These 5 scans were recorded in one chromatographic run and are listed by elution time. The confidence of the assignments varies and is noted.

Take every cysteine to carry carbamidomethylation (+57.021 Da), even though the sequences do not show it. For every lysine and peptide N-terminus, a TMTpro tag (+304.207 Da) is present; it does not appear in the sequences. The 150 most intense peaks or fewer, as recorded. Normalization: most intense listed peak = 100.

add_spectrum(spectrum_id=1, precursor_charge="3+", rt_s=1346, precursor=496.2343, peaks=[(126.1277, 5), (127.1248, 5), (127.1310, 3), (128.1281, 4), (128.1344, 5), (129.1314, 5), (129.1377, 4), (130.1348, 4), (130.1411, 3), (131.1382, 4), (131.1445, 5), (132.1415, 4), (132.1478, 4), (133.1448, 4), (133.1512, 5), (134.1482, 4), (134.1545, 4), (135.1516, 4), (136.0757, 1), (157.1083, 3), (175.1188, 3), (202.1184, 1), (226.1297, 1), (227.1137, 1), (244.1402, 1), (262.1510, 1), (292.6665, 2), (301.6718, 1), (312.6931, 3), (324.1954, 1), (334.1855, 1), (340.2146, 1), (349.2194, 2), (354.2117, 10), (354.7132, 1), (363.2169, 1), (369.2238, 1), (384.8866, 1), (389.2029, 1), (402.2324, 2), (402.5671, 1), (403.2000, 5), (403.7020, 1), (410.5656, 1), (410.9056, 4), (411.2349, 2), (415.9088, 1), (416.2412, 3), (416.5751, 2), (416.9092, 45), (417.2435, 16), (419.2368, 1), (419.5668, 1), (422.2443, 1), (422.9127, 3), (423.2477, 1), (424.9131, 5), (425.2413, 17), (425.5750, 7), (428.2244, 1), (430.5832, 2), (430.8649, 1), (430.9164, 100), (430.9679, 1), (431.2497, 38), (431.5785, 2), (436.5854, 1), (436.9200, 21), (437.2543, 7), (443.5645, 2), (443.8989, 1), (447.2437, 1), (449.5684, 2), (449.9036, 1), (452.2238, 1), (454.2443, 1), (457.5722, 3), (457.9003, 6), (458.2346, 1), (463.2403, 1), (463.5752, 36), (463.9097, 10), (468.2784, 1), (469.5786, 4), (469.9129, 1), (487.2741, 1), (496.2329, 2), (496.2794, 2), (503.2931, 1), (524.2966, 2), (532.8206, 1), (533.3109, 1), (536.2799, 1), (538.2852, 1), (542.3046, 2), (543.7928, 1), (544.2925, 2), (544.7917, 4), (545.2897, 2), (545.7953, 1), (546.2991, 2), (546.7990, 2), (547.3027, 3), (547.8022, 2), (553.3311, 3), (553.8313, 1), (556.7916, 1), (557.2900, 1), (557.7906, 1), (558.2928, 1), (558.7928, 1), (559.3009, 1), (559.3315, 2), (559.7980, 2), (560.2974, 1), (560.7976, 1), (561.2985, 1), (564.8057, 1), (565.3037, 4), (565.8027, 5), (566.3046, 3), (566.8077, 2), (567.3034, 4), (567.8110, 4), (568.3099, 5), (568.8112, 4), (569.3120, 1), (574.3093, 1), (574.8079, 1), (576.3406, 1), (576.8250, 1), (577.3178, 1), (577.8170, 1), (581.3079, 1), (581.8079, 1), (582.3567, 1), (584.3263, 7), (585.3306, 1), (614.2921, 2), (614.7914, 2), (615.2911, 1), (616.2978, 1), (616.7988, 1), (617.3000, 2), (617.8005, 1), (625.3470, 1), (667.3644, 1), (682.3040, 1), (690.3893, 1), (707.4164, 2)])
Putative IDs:
1. YRT[Phospho]PS[Phospho]RSR (confidence 80%)
2. YRT[Phospho]PSRS[Phospho]R (confidence 15%)
These differ only in where the modification sits.
Organism: Homo sapiens
Peaks accounted for (best match):
mz,ion
175.12,y1+
262.15,y2+
682.30,y5+
468.28,b1+
312.69,b2++
403.20,b3++
157.11,y1-H2O+
244.14,y2-H2O+
487.27,y4-H3PO4+
584.33,y5-H3PO4+
292.67,y5-H3PO4++
707.42,b3-H3PO4+
354.21,b3-H3PO4++
463.58,p-H3PO4+++
496.23,p+++
136.08,Y immonium
126.13,reporter ion
127.12,reporter ion
127.13,reporter ion
128.13,reporter ion
128.13,reporter ion
129.13,reporter ion
129.14,reporter ion
130.13,reporter ion
130.14,reporter ion
131.14,reporter ion
131.14,reporter ion
132.14,reporter ion
132.15,reporter ion
133.14,reporter ion
133.15,reporter ion
134.15,reporter ion
134.15,reporter ion
135.15,reporter ion
354.71,b3-H3PO4++ isotope
403.70,b3++ isotope
463.91,p-H3PO4+++ isotope
585.33,y5-H3PO4+ isotope

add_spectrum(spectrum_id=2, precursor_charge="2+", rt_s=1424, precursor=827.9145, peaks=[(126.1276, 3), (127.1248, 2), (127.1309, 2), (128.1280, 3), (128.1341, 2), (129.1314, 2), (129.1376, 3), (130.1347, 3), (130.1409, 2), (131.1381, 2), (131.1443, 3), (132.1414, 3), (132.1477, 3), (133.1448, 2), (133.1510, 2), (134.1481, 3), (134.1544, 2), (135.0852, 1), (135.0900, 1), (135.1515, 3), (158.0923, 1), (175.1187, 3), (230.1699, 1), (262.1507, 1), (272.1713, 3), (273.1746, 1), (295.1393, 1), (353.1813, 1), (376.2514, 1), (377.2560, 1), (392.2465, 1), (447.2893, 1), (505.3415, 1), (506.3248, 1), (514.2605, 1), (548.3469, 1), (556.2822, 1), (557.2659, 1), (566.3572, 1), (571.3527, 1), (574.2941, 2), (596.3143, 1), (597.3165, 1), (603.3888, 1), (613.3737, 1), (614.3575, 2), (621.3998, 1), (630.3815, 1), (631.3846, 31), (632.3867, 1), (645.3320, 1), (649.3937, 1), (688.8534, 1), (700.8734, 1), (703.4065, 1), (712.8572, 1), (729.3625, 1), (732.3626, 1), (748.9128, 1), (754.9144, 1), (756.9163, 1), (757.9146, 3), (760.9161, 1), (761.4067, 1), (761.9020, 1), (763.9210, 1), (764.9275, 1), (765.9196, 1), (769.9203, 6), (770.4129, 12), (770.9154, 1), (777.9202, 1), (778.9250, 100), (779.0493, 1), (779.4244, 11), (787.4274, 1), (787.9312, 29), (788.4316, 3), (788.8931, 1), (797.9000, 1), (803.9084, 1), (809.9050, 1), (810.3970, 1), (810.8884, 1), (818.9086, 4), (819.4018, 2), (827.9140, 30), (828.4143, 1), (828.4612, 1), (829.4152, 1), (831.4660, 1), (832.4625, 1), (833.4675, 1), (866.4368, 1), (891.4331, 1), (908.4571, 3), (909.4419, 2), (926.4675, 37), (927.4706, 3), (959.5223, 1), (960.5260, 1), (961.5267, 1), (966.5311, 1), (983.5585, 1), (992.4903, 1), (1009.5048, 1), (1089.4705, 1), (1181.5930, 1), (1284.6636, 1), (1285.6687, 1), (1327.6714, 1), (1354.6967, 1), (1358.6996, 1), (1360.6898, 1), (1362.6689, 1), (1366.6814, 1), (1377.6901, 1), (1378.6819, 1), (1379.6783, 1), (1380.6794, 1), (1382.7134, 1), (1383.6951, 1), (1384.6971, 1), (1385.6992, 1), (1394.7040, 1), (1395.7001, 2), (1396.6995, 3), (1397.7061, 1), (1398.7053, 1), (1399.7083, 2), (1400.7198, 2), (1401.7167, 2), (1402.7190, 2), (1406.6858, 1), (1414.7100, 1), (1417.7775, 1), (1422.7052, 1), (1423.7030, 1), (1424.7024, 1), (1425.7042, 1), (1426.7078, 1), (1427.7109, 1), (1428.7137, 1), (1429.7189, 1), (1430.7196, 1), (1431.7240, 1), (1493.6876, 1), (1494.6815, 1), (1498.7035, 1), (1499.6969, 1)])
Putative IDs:
1. SRT[Phospho]PPSAPSQSR (confidence 90%)
Matched intensity: 68% | Organism: Homo sapiens | Residues whose order the peaks leave open: P8-Q10
Peaks accounted for:
mz,ion
175.12,y1+
262.15,y2+
574.29,y5+
645.33,y6+
732.36,y7+
926.47,y9+
392.25,b1+
548.35,b2+
729.36,b3+
158.09,y1-NH3+
556.28,y5-H2O+
557.27,y5-NH3+
908.46,y9-H2O+
909.44,y9-NH3+
1009.50,y10-H3PO4+
1089.47,y10-H2O+
631.38,b3-H3PO4+
992.49,b6-H2O+
983.56,b7-H3PO4+
1382.71,b11-H3PO4+
778.93,p-H3PO4++
818.91,p-H2O++
827.91,p++
353.18,internal-PPSA
126.13,reporter ion
127.12,reporter ion
127.13,reporter ion
128.13,reporter ion
128.13,reporter ion
129.13,reporter ion
129.14,reporter ion
130.13,reporter ion
130.14,reporter ion
131.14,reporter ion
131.14,reporter ion
132.14,reporter ion
132.15,reporter ion
133.14,reporter ion
133.15,reporter ion
134.15,reporter ion
134.15,reporter ion
135.15,reporter ion
632.39,b3-H3PO4+ isotope
779.42,p-H3PO4++ isotope
828.41,p++ isotope
927.47,y9+ isotope

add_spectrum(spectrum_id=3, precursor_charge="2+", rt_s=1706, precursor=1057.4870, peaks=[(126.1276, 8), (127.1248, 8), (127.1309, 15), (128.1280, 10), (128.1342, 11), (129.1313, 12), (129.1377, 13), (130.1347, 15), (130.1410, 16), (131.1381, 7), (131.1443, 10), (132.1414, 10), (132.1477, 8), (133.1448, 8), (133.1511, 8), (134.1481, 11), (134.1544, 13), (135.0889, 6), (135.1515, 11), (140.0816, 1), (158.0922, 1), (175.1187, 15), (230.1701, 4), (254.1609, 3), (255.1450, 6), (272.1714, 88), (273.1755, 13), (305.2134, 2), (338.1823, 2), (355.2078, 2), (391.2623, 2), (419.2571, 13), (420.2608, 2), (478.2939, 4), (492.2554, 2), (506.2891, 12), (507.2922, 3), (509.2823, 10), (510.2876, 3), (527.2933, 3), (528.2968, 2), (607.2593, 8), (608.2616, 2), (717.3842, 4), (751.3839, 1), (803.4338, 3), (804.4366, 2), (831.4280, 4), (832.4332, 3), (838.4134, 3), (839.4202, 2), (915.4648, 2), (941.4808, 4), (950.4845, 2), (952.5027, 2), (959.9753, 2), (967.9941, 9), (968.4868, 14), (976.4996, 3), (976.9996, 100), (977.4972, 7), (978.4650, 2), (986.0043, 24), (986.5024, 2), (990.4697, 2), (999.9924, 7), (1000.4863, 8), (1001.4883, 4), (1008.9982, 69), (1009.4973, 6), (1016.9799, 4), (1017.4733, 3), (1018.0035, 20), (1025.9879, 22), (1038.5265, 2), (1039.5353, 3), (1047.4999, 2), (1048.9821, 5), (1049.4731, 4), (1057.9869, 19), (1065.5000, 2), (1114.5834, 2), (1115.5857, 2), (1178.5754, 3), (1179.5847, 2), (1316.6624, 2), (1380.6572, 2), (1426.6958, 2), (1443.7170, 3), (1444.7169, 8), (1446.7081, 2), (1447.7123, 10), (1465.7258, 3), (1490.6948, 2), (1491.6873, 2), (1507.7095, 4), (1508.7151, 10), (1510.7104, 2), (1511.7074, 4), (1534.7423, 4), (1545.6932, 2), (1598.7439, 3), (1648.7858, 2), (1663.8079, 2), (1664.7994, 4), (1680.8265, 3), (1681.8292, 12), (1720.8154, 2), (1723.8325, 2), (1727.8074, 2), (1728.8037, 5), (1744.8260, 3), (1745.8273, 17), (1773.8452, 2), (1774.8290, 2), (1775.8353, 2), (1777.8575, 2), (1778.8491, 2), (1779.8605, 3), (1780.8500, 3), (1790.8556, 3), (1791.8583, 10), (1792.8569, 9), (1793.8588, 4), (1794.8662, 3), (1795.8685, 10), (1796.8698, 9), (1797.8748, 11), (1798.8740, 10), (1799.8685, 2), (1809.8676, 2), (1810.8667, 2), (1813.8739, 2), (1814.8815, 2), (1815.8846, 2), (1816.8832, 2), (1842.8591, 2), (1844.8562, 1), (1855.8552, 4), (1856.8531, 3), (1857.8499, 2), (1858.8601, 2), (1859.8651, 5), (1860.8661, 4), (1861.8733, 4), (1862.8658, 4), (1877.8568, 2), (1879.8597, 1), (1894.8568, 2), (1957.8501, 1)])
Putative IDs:
1. NSPNNM[Oxidation]SLSNQPGT[Phospho]PR (confidence 99%)
Matched intensity: 42% | Organism: Homo sapiens | Residues whose order the peaks leave open: P3-N4, S9-Q11, P12-T14
Peaks accounted for:
mz,ion
175.12,y1+
272.17,y2+
607.26,y5+
419.26,b1+
506.29,b2+
717.38,b4+
831.43,b5+
978.47,b6+
1065.50,b7+
1178.58,b8+
1507.71,b11+
158.09,y1-NH3+
254.16,y2-H2O+
255.15,y2-NH3+
355.21,y3-H3PO4+
509.28,y5-H3PO4+
751.38,y7-H3PO4+
838.41,y8-H3PO4+
1038.53,y10-H3PO4+
1510.71,y14-H3PO4+
1114.58,b8-CH4SO+
1443.72,b11-CH4SO+
1490.69,b11-NH3+
1744.83,b14-H3PO4+
391.26,a1+
478.29,a2+
803.43,a5+
305.21,intact tag
126.13,reporter ion
127.12,reporter ion
127.13,reporter ion
128.13,reporter ion
128.13,reporter ion
129.13,reporter ion
129.14,reporter ion
130.13,reporter ion
130.14,reporter ion
131.14,reporter ion
131.14,reporter ion
132.14,reporter ion
132.15,reporter ion
133.14,reporter ion
133.15,reporter ion
134.15,reporter ion
134.15,reporter ion
135.15,reporter ion
273.18,y2+ isotope
420.26,b1+ isotope
507.29,b2+ isotope
510.29,y5-H3PO4+ isotope
608.26,y5+ isotope
804.44,a5+ isotope
832.43,b5+ isotope
839.42,y8-H3PO4+ isotope
1115.59,b8-CH4SO+ isotope
1179.58,b8+ isotope
1491.69,b11-NH3+ isotope

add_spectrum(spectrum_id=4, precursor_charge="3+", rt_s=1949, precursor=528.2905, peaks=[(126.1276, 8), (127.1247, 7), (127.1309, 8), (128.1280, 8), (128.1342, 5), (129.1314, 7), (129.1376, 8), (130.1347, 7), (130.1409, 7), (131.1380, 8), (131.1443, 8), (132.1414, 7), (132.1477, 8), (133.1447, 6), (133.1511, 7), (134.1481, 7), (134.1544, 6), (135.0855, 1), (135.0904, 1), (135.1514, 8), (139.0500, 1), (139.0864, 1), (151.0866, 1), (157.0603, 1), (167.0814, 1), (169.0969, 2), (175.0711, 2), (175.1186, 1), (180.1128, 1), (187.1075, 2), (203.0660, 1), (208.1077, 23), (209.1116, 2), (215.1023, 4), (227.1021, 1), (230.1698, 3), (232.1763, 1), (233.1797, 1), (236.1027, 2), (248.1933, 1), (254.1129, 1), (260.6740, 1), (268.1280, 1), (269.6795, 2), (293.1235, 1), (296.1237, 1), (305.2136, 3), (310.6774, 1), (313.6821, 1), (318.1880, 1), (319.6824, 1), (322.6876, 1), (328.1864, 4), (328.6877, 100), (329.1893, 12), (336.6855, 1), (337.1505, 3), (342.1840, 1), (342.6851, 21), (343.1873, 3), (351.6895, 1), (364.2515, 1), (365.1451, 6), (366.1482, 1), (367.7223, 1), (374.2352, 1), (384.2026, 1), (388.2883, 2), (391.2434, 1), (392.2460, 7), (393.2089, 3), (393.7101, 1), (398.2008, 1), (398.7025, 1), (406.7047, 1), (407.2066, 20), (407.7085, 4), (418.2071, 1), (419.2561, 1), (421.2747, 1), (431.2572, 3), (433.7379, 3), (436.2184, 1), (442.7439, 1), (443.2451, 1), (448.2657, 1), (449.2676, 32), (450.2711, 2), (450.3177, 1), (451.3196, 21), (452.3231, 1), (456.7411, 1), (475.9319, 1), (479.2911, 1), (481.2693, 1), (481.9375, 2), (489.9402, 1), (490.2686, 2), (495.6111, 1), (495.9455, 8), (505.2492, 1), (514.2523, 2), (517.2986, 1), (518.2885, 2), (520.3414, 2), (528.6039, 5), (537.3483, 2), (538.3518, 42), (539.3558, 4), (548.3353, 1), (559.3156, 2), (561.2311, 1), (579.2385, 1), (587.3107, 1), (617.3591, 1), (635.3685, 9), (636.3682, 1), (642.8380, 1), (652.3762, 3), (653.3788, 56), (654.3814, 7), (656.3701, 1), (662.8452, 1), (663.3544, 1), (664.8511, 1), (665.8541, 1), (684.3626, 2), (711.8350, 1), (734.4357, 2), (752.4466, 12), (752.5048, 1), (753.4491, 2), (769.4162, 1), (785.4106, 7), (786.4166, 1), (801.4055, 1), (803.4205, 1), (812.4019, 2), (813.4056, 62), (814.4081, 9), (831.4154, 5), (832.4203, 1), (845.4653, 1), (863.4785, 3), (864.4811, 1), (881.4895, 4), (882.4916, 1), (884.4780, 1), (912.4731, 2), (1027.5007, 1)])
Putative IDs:
1. SRSS[Phospho]SRSK (confidence 20%)
2. SRSSS[Phospho]RSK (confidence 15%)
3. SRSSSRS[Phospho]K (confidence 5%)
These differ only in where the modification sits.
Peaks accounted for (best match):
mz,ion
451.32,y1+
538.35,y2+
269.68,y2++
391.24,y4++
392.25,b1+
520.34,y2-H2O+
260.67,y2-H2O++
587.31,y7-H2O++
1027.50,b6-H2O+
514.25,b6-H2O++
364.25,a1+
305.21,intact tag
126.13,reporter ion
127.12,reporter ion
127.13,reporter ion
128.13,reporter ion
128.13,reporter ion
129.13,reporter ion
129.14,reporter ion
130.13,reporter ion
130.14,reporter ion
131.14,reporter ion
131.14,reporter ion
132.14,reporter ion
132.15,reporter ion
133.14,reporter ion
133.15,reporter ion
134.15,reporter ion
134.15,reporter ion
135.15,reporter ion
452.32,y1+ isotope
539.36,y2+ isotope

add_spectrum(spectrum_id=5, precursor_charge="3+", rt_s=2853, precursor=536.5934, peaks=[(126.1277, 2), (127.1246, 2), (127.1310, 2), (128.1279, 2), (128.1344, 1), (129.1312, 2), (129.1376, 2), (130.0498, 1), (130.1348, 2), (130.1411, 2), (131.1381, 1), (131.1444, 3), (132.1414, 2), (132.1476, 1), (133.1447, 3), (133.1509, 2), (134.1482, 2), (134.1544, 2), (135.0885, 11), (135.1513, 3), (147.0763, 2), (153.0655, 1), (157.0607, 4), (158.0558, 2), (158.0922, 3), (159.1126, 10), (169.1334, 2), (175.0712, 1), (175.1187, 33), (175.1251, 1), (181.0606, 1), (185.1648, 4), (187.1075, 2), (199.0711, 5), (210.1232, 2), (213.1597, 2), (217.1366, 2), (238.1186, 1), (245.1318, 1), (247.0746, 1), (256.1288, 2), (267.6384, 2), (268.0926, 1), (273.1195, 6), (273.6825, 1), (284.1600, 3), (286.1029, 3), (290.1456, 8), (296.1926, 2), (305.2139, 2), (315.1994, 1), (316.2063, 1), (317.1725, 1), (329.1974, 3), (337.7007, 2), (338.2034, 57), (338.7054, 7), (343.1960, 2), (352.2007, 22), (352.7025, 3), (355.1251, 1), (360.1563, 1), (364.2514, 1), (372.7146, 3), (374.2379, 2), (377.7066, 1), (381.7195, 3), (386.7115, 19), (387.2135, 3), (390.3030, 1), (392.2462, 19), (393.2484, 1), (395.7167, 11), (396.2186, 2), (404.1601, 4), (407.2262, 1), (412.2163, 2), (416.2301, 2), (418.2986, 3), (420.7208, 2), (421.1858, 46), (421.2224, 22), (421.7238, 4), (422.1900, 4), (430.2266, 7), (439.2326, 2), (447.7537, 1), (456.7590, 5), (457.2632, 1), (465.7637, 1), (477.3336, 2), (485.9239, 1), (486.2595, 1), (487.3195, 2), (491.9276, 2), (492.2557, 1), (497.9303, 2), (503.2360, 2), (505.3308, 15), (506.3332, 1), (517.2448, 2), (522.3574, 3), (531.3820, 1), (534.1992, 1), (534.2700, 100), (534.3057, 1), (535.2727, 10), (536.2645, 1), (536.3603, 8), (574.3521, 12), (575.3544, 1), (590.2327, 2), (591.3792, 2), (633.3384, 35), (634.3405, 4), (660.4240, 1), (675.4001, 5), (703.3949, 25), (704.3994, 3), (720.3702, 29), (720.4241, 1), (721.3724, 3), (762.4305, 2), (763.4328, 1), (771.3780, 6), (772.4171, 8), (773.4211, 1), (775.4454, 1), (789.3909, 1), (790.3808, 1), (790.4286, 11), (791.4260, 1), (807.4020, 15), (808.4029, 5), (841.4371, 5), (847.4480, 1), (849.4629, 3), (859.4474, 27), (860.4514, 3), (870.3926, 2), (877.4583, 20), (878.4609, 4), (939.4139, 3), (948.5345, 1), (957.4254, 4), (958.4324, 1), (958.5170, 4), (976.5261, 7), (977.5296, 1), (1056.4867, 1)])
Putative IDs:
1. SLS[Phospho]ESSVIMDR (confidence 99%)
Matched intensity: 60% | Organism: Homo sapiens | Residues whose order the peaks leave open: S3-E4
Peaks accounted for:
mz,ion
175.12,y1+
290.15,y2+
421.19,y3+
534.27,y4+
267.64,y4++
633.34,y5+
317.17,y5++
720.37,y6+
807.40,y7+
392.25,b1+
505.33,b2+
158.09,y1-NH3+
273.12,y2-NH3+
404.16,y3-NH3+
517.24,y4-NH3+
789.39,y7-H2O+
790.38,y7-NH3+
503.24,y9-H3PO4++
487.32,b2-H2O+
574.35,b3-H3PO4+
703.39,b4-H3PO4+
790.43,b5-H3PO4+
870.39,b5-H2O+
877.46,b6-H3PO4+
957.43,b6-H2O+
976.53,b7-H3PO4+
1056.49,b7-H2O+
364.25,a1+
477.33,a2+
147.08,internal-SS-CO
157.06,internal-SS-H2O
159.11,internal-SV-CO
175.07,internal-SS
185.16,internal-VI-CO
187.11,internal-SV
213.16,internal-VI
217.14,internal-IM-CO
245.13,internal-IM
247.07,internal-MD
360.16,internal-IMD
305.21,intact tag
126.13,reporter ion
127.12,reporter ion
127.13,reporter ion
128.13,reporter ion
128.13,reporter ion
129.13,reporter ion
129.14,reporter ion
130.13,reporter ion
130.14,reporter ion
131.14,reporter ion
131.14,reporter ion
132.14,reporter ion
132.15,reporter ion
133.14,reporter ion
133.15,reporter ion
134.15,reporter ion
134.15,reporter ion
135.15,reporter ion
393.25,b1+ isotope
422.19,y3+ isotope
506.33,b2+ isotope
535.27,y4+ isotope
575.35,b3-H3PO4+ isotope
634.34,y5+ isotope
704.40,b4-H3PO4+ isotope
721.37,y6+ isotope
791.43,b5-H3PO4+ isotope
808.40,y7+ isotope
878.46,b6-H3PO4+ isotope
958.43,b6-H2O+ isotope
977.53,b7-H3PO4+ isotope

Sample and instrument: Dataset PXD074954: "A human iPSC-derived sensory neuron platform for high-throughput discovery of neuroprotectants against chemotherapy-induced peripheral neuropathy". The sample was taken from Homo sapiens. The sample: run type: fraction series; extract: Fe-NTA phosphopeptide enrichment; fraction: 21. The digestion used trypsin. The instrument in this experiment was Orbitrap Ascend; ions were fragmented by HCD.